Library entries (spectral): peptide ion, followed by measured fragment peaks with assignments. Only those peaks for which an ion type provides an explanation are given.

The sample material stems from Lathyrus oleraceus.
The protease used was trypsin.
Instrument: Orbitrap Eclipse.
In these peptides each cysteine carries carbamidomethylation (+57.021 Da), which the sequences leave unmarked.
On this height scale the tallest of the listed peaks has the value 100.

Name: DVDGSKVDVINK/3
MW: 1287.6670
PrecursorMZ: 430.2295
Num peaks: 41
88.0390 1 a1
129.1018 45 y1-H2O
130.0859 10 y1-NH3
145.0607 2 int GS
147.1126 13 y1
173.0554 1 int DG
187.1075 100 a2
198.1236 3 int SK-H2O
215.1026 7 b2
216.1342 4 int SK
228.1342 2 int IN
243.1449 2 y2-H2O
244.1293 8 y2-NH3
261.1557 19 y2
272.1239 2 int VDG
314.1712 3 int VDV
315.2025 2 int SKV
330.1299 2 b3
343.1966 1 int KVD
372.2253 2 int GSKV
374.2397 5 y3
388.1815 2 int DGSK
408.2520 3 y7^2
427.2544 1 int VDVI
451.7703 2 y8^2
458.2238 3 b9^2
471.2733 1 y9-H2O^2
473.3076 5 y4
480.2792 11 y9^2
528.7867 3 y10-H2O^2
529.2840 3 y10-NH3^2
537.7930 18 y10^2
584.2646 2 b6-H2O
588.3348 10 y5
602.2772 8 b6
673.3526 3 a7
683.3319 3 b7-H2O
684.3192 3 b7-NH3
687.4012 13 y6
701.3453 12 b7
815.4948 3 y7
Posterior probability: 99%

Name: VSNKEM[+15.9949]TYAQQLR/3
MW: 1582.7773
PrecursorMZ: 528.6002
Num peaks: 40
136.0750 37 immonium Y
159.1121 18 a2
175.1184 19 y1
187.1076 11 b2
202.0824 3 int SN
207.1117 3 int YA-CO
235.1077 3 int YA
242.1499 6 int QL
243.1460 4 int NK
271.1769 3 y2-NH3
288.2032 14 y2
330.1768 4 int SNK
399.2351 3 y3-NH3
416.2616 19 y3
459.2199 8 int SNKE
526.3112 4 y4-H2O
544.3209 40 y4
558.2877 3 b5
598.3281 6 y5-NH3
610.3257 4 y10-CH4SO^2
615.3577 100 y5
642.3269 19 y10^2
687.3137 3 b6-H2O
690.8361 10 y11-NH3^2
699.3465 19 y11^2
705.3276 4 b6
710.8647 13 y12-CH4SO^2
733.8566 8 y12-H2O^2
734.3544 23 y12-NH3^2
742.8629 57 y12^2
778.4201 33 y6
788.3612 10 b7-H2O
806.3769 14 b7
861.4511 4 y7-H2O
879.4677 22 y7
962.5057 17 y8-CH4SO
1026.5083 16 y8
1091.5498 20 y9-CH4SO
1138.5227 3 y9-NH3
1155.5457 16 y9
Posterior probability: 99%

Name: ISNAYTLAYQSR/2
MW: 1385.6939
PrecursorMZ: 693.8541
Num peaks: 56
136.0750 8 immonium Y
158.0916 6 y1-NH3
173.1279 7 a2
175.1184 5 y1
186.0866 4 int NA
201.1228 6 b2
202.0816 8 int SN
207.1124 2 int AY-CO
235.1067 2 int AY
245.1235 2 y2-NH3
255.1095 1 int SNA-H2O
262.1505 6 y2
265.1177 2 int YT
273.1191 17 int SNA
292.1303 1 int YQ
297.1554 8 b3-H2O
315.1664 13 b3
349.1514 5 int NAY
358.2083 6 a4
368.1919 2 b4-H2O
373.1833 2 y3-NH3
386.2036 13 b4
390.2093 8 y3
436.1811 5 int SNAY
449.2390 2 int AYTL
450.1985 1 int NAYT
476.2511 1 int LAYQ
492.2560 1 y8-H2O^2
521.2708 3 a5
532.2439 1 b5-NH3
536.2513 3 y4-NH3
549.2721 2 b5
553.2735 27 y4
584.7939 1 y10-H2O^2
607.2855 2 y5-NH3
624.3102 45 y5
628.3111 1 y11-H2O^2
632.3064 3 b6-H2O
633.2894 2 b6-NH3
650.3148 2 b6
684.8447 13 precursor-H2O^2
737.3942 43 y6
820.4306 3 y7-H2O
821.4172 2 y7-NH3
838.4417 100 y7
983.4952 7 y8-H2O
984.4732 2 y8-NH3
1001.5054 82 y8
1054.5333 3 y9-H2O
1072.5420 26 y9
1168.5828 2 y10-H2O
1169.5643 2 y10-NH3
1186.5856 17 y10
1255.5999 2 y11-H2O
1256.5916 3 y11-NH3
1273.6163 15 y11
Posterior probability: 99%

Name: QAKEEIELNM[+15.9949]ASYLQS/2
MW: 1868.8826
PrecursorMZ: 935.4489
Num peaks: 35
136.0753 51 immonium Y
216.0979 100 y2-H2O
217.0818 73 y2-NH3
234.1084 65 y2
242.1503 75 int LQ
249.1600 19 int YL-CO
262.0861 17 int NM[+15.9949]
277.1554 17 int YL
329.1834 17 y3-H2O
333.1230 18 int NM[+15.9949]A
347.1908 24 y3
420.1542 15 int NM[+15.9949]AS
492.2452 17 y4-H2O
500.2698 16 int KEEI
519.7581 20 b9-NH3^2
528.2670 19 b9^2
586.2834 17 b5
592.7829 19 b10-H2O^2
593.2750 26 b10-NH3^2
601.7901 43 b10^2
671.8199 44 b12-H2O^2
680.8220 19 b12^2
682.3409 42 b6-NH3
699.3687 48 b6
810.4012 35 b7-H2O
811.3805 29 b7-NH3
828.4150 45 b7
923.4929 33 b8-H2O
924.4595 32 b8-NH3
941.4929 34 b8
1037.5347 22 b9-H2O
1055.5365 27 b9
1342.6310 21 b12-H2O
1360.6326 22 b12
1523.7078 17 b13
Posterior probability: 99%

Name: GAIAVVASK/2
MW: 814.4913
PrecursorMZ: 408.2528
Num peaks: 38
72.0806 8 immonium V
84.0806 11 immonium K-NH3
86.0962 100 immonium L/I
101.0708 16 a2
129.0656 5 b2
129.1019 15 y1-H2O
130.0859 6 y1-NH3
143.1178 9 int AV-CO
147.1128 11 y1
157.1333 13 int AI-CO
159.0762 2 int AS
171.1128 10 int AV
171.1490 3 int VV-CO
185.1284 9 int AI
199.1441 3 int VV
214.1548 2 a3
216.1343 5 y2-H2O
234.1448 24 y2
240.1348 1 int VAS-H2O
242.1499 9 b3
258.1448 2 int VAS
270.1812 14 int AVV
284.1967 3 int IAV
285.1922 2 a4
287.1715 3 y3-H2O
305.1819 29 y3
313.1859 4 b4
341.2183 7 int AVVA
344.2245 1 y7^2
355.2324 2 int AIAV
357.2141 2 int VVAS
371.2290 1 y8-NH3^2
404.2502 24 y4
485.3094 1 y5-H2O
503.3178 29 y5
556.3434 2 y6-H2O
574.3543 59 y6
687.4372 9 y7
Posterior probability: 99%